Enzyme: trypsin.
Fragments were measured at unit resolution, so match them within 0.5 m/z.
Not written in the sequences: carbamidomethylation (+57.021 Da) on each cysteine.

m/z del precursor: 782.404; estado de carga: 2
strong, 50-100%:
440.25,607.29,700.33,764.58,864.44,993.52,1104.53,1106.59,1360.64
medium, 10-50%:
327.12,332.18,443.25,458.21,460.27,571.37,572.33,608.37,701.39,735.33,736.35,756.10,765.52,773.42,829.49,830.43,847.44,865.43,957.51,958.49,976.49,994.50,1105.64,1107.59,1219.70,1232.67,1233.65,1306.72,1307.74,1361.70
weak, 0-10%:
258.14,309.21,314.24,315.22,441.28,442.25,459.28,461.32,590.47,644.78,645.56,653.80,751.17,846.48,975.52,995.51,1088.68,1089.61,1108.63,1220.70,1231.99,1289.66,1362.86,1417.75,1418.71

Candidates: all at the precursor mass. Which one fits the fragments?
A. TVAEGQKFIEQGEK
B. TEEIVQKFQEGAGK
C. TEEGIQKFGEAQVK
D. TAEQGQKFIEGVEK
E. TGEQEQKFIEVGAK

Choice B, TEEIVQKFQEGAGK.

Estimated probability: 90%
Other contenders: TEEVIQKFQEGAGK (prob. 10%)
Marked peaks for the first candidate: 864.44 -> y8 | 1360.64 -> b12 | 700.33 -> b6 | 1232.67 -> b10 | 957.51 -> b8-H2O | 1361.70 -> b12 iso1 | 1233.65 -> b10 iso1 | 865.43 -> y8 iso1 | 332.18 -> y4 or a3 | 443.25 -> y5-H2O | 773.42 -> p-H2O^2 | 701.39 -> b6 iso1 | 847.44 -> y8-NH3 | 315.22 -> y4-NH3 | 1417.75 -> b13 | 314.24 -> y4-H2O | 1289.66 -> b11 | 258.14 -> y3-NH3 | 846.48 -> y8-H2O | 645.56 -> b11^2 | 1418.71 -> b13 iso1